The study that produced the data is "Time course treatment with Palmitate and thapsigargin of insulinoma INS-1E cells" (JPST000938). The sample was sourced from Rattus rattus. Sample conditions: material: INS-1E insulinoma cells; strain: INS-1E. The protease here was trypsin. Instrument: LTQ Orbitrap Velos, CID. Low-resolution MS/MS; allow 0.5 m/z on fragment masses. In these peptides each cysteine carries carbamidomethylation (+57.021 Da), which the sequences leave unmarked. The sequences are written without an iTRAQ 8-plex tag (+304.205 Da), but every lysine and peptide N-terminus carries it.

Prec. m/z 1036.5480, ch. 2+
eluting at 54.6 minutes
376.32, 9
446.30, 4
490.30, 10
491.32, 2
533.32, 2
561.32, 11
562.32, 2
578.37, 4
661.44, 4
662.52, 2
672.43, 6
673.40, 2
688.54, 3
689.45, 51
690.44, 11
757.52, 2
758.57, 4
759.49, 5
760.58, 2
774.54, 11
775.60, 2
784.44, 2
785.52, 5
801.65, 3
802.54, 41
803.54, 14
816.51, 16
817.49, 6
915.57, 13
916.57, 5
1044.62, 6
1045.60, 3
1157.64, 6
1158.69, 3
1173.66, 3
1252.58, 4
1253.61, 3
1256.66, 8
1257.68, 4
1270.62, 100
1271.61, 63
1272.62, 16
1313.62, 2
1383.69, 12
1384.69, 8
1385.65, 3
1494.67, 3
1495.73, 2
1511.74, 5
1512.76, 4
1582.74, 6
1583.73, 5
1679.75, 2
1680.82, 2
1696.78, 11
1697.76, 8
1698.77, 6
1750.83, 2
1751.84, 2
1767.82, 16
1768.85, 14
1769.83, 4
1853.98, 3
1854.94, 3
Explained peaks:
446.30 → y4
759.49 → y7 +PSE
816.51 → y8 +G
915.57 → y9 +V
1044.62 → y10 +E
1173.66 → y11 +E
1270.62 → y12 +P
1383.69 → y13 +I
1511.74 → y14 +Q
1582.74 → y15 +A
1696.78 → y16 +N
376.32 → b1 +A
490.30 → b2 +N
561.32 → b3 +A
689.45 → b4 +Q
802.54 → b5 +I
1157.64 → b8 +PEE
1256.66 → b9 +V
1313.62 → b10 +G
1252.58 → y12-18
1494.67 → y14-17
672.43 → b4-17
784.44 → b5-18
785.52 → b5-17
1767.82 → b15-17
533.32 → a3
661.44 → a4
774.54 → a5
491.32 → b2 M+1
562.32 → b3 M+1
673.40 → b4-17 M+1
690.44 → b4 M+1
760.58 → y7 M+1
803.54 → b5 M+1
817.49 → y8 M+1
916.57 → y9 M+1
1045.60 → y10 M+1
1158.69 → b8 M+1
1257.68 → b9 M+1
1271.61 → y12 M+1
1384.69 → y13 M+1
1495.73 → y14-17 M+1
1512.76 → y14 M+1
1583.73 → y15 M+1
1768.85 → b15-17 M+1
ID: ANAQIPEEVGPSEASLR
P(correct): 0.99
Modifications: only the fixed ones
Calculated mass: 2071.0853 Da
Error: -1.8 ppm
Explained intensity: 88%
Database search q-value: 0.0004
From protein: Vacuolar ATPase assembly protein VMA22 (Ccdc115, F7FFC1)
Position in protein: 86-102
Measured neutral mass: 2071.081 Da
Order taken from the database: P11-E13, A14-R17